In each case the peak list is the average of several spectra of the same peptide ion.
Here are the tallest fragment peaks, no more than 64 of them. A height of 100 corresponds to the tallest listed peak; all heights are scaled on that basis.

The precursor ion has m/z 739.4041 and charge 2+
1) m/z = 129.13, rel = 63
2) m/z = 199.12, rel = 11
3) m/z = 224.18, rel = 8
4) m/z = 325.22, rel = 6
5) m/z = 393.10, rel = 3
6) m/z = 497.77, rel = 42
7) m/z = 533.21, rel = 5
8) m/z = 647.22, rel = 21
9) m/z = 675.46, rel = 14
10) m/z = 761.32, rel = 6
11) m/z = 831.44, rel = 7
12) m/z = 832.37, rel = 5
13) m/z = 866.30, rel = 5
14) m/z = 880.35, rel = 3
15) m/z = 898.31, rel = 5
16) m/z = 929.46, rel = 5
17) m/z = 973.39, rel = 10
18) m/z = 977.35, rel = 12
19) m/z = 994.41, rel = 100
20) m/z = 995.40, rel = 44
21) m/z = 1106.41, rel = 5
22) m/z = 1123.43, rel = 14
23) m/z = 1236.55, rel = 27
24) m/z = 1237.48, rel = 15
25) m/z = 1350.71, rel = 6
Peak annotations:
- 533.21: y4
- 647.22: y5 +N
- 994.41: y8 +PHL
- 497.77: y8++
- 1123.43: y9 +E
- 1236.55: y10 +L
- 675.46: y11++ +I
- 831.44: b7
- 129.13: y1-H2O
- 880.35: y7-NH3
- 977.35: y8-NH3
- 1106.41: y9-NH3
- 224.18: b2-H2O
- 832.37: b7 iso1
- 995.40: y8 iso1
- 1237.48: y10 iso1
Ranked matches: {"KILEPHLNEQEK": "99%"}
PTMs: none
Elemental formula: C65H108N18O21
Theoretical neutral mass: 1476.7936 Da
Order not fixed by the main ion series: P5-L7, E9-K12

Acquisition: The sample analysed here came from Zea mays. Frag. method: HCD. The fragment scans are low resolution (about ±0.5 m/z).